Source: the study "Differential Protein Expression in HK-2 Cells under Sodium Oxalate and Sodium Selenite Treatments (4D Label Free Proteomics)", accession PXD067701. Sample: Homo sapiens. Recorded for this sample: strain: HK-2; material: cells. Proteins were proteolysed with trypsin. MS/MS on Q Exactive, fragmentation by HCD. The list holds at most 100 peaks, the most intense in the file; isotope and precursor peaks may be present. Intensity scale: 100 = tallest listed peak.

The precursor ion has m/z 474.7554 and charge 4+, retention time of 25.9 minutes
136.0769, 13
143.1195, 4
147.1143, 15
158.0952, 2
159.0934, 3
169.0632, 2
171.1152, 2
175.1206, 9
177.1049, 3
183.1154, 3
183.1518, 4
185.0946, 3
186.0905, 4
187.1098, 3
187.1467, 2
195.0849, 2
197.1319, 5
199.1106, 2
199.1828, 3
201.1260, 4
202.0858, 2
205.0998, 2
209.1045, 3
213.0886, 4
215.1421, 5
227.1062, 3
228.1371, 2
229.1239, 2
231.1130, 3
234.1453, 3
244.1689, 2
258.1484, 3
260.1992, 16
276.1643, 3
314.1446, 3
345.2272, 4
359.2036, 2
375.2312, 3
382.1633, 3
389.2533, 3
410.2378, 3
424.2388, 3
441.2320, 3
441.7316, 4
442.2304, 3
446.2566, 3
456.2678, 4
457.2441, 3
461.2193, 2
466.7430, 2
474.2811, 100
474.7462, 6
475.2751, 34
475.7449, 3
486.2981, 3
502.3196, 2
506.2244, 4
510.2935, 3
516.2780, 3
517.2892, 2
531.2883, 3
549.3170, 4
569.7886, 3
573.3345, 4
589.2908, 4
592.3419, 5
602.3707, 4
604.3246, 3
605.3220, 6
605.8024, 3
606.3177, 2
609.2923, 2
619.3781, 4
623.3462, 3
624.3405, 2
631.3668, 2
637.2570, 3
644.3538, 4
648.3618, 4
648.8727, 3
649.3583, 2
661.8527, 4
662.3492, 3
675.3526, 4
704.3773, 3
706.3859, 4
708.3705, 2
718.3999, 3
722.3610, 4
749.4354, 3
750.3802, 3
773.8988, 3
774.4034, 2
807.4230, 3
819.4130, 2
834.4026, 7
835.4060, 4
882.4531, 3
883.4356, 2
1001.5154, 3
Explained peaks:
m/z 147.11: y1
m/z 260.20: y2
m/z 486.30: y4
m/z 573.33: y5
m/z 807.42: y7
m/z 1001.52: y9
m/z 569.79: y10 2+
m/z 661.85: y12 2+
m/z 718.40: y13 2+
m/z 205.10: b2
m/z 461.22: b4
m/z 177.10: a2
m/z 136.08: imm Y
m/z 662.35: y12 2+ isotope
Candidate: FGQQLLAHGHYASPEIK [confident]
From protein: Spectrin alpha chain, non-erythrocytic 1 (SPTAN1, Q13813)
Protein positions: 1401-1417
Observed mass: 1894.992 Da
Order taken from the database: F1-G2, L6-A7, G9-H10, Y11-A12, P14-E15